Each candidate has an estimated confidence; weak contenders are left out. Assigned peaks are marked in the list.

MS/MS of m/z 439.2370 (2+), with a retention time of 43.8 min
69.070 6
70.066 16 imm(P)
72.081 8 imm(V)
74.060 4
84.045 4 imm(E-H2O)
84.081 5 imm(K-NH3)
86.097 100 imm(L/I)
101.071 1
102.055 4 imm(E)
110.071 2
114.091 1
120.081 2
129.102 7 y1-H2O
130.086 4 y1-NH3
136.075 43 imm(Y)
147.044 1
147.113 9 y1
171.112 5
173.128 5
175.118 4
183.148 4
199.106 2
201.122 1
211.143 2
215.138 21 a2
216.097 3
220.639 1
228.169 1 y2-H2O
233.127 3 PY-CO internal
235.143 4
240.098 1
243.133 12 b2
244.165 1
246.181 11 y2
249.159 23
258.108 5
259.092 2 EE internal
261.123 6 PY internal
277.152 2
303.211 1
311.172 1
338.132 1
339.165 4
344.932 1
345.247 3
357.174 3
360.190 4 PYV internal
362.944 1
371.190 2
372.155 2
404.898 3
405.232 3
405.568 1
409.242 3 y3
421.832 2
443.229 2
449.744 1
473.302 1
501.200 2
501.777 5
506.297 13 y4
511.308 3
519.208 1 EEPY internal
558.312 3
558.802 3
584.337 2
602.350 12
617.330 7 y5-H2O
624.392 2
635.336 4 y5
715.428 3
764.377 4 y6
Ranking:
1. IEEPYVK (prob. 0.99)
Formula: C41H64N8O13 | Error: +0.2 ppm | Matched intensity: 67% | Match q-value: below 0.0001 | Source protein: Elongation factor 4 (lepA, A0ABM5LZF6) | Location: 409-415 | Protein's organism: Bacillus atrophaeus | Precursor neutral mass: 876.459 Da
Looks chimeric with: YIEQVVK (2+, m/z 439.75): 277.152 [b2] | 345.247 [y3] | 473.302 [y4] | 602.350 [y5] | 715.428 [y6]

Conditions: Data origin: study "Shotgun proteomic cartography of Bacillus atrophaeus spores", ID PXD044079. Organism: Bacillus atrophaeus ATCC 9372. Sample details: strain: ATCC 9372; material: spores; extract: SDS-PAGE single band, trypsin digest. Digested with trypsin. Note that the instrument was Q Exactive HF.